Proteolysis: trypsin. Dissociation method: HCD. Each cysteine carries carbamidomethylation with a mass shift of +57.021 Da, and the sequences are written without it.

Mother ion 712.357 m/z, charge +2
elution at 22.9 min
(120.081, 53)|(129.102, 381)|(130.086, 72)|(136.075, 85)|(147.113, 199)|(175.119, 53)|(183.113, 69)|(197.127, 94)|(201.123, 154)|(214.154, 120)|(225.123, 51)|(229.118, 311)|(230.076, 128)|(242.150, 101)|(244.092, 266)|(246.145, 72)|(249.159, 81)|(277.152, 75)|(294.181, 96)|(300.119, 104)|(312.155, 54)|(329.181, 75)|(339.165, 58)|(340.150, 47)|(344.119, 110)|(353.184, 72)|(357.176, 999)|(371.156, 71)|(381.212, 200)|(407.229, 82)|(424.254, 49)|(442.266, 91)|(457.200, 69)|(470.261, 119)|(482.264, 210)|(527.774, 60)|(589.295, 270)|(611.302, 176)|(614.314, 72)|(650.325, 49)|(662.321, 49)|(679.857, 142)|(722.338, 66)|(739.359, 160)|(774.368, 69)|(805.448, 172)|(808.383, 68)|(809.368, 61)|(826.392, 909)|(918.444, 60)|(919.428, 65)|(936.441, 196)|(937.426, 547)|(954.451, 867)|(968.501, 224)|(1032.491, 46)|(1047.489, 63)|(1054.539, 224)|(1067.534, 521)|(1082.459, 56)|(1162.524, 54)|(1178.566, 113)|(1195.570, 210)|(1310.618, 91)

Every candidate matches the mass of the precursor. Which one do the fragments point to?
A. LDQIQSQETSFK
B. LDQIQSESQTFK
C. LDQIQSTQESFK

The peptide is LDQIQSQETSFK (A). Matched b and y ions by option: 13 for A, 10 for B and 11 for C.

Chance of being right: 0.99
Marked peaks: 120.08 immonium F, 129.10 y1-18, 130.09 y1-17, 147.11 y1, 201.12 a2, 214.15 internal QI-28, 229.12 b2, 242.15 internal QI, 244.09 internal DQ, 277.15 y2-17, 294.18 y2, 329.18 a3, 339.17 b3-18, 340.15 b3-17, 357.18 b3, 381.21 y3, 442.27 a4, 470.26 b4, 482.26 y4, 589.30 y10-18^2, 611.30 y5, 722.34 y6-17, 739.36 y6, 808.38 y7-18, 809.37 y7-17, 826.39 y7, 936.44 y8-18, 937.43 y8-17, 954.45 y8, 1067.53 y9, 1178.57 y10-17, 1310.62 y11
Another precursor seems to contribute: SPDAPEITPGESPK, charge 2, m/z 712.85; its peaks: 300.12 b3, 371.16 b4, 614.31 y6, 1054.54 y10